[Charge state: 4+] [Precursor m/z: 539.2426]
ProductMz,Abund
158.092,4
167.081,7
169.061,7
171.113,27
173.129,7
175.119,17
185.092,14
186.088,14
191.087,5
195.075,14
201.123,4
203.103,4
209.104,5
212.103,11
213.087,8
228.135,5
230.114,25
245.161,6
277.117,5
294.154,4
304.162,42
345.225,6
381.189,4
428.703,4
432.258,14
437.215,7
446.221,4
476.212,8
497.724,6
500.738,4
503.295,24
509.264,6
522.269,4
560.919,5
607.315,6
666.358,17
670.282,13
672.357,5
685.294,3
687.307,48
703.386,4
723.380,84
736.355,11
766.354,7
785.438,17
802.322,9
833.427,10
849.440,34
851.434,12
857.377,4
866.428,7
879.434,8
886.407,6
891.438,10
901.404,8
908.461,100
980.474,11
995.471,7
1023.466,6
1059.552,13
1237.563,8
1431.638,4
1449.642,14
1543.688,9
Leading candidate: ETSGVHATFEGHVDPNGDER (90%)
Modified residues: none
Monoisotopic mass: 2152.9410 Da
Mass error: +0.1 ppm
Matched intensity: 22%
Cleavages seen: 7 of 19
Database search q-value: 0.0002
From protein: Uncharacterized protein (SRIMR7_42235, A0ABY3ZF05)
Order not fixed by the main ion series: E1-V5, A7-H12, V13-D14, P15-N16, G17-D18
Fragment ions: [(175.12, "y(1)+"), (304.16, "y(2)+"), (476.21, "y(4)+"), (687.31, "y(6)+"), (901.40, "y(8)+"), (1543.69, "y(14)+"), (560.92, "y(15)+++"), (158.09, "y(1)-NH3+"), (670.28, "y(6)-NH3+"), (213.09, "b(2)-H2O+"), (1449.64, "b(14)-H2O+"), (203.10, "a(2)+"), (381.19, "int(SGVH)")]

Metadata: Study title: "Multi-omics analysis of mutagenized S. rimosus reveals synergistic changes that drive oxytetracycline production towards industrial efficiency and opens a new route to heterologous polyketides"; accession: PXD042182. The biological source of the sample is Streptomyces rimosus subsp. rimosus. Sample details: material: cells. enzyme=trypsin. The measurements were made on Q Exactive HF. The software merged each recognised isotope cluster into one peak at charge 1.